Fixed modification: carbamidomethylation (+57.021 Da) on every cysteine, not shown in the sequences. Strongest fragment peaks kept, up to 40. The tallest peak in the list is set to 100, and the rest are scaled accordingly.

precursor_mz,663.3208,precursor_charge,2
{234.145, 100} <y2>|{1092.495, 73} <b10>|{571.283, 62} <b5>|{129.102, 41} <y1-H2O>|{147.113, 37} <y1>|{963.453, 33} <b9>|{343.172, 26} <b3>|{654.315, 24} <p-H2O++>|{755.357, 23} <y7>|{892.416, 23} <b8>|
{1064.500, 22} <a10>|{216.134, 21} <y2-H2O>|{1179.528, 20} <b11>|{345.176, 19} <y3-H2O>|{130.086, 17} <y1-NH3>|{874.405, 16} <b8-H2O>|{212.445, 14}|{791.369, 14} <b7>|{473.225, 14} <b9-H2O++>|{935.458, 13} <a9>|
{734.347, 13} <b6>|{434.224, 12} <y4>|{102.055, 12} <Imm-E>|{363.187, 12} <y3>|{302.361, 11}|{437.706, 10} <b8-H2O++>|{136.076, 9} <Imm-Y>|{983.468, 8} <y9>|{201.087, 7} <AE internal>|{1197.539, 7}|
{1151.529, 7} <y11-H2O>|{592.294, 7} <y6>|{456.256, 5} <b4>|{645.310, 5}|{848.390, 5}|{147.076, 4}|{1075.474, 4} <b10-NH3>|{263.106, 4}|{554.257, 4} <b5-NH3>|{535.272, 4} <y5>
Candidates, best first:
1. RADIDYGTAESK (firm)
Formula: C55H88N16O22; Matched intensity: 93%; Bond coverage: 9 of 11; Protein match: Small ribosomal subunit protein uS3 (rpsC, Q5ZYN7); Protein's organism: Legionella pneumophila; Cleavage: one end was not made by the enzyme; Stretches of unproven order: R1-D3

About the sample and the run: The sample was sourced from Legionella pneumophila. Digestion: trypsin. Acquired on Q Exactive with HCD.